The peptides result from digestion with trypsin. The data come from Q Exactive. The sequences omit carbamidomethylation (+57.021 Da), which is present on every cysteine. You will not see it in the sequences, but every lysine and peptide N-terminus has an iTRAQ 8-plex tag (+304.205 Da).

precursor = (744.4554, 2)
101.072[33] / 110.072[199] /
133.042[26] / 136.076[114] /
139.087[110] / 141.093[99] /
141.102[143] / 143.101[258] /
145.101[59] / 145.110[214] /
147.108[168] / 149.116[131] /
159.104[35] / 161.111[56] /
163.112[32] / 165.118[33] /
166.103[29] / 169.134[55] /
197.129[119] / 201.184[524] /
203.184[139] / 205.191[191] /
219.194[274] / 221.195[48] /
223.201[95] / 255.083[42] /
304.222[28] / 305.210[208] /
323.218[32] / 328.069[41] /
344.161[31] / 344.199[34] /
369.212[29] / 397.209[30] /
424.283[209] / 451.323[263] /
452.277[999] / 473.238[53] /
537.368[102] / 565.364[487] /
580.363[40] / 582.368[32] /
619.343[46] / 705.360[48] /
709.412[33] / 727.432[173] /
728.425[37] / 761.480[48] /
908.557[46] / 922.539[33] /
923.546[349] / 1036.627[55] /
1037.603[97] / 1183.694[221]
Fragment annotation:
  451.323 y1
  580.363 y2
  727.432 y3
  923.546 y5
  1036.627 y6
  452.277 b1
  565.364 b2
  761.480 b4
  908.557 b5
  1037.603 b6
  709.412 y3-H2O
  424.283 a1
  537.368 a2
  169.134 int(PV-CO)
  197.129 int(PV)
  344.199 int(PVF)
  473.238 int(PVFE)
  305.210 whole tag
Peptide matches:
  FLPVFEK | 85%
Share of listed intensity explained: 48% | Protein match: glutathione transferase (A1E2D1) | Measured neutral mass: 1486.896 Da | Order not shown by the fragments: P3-V4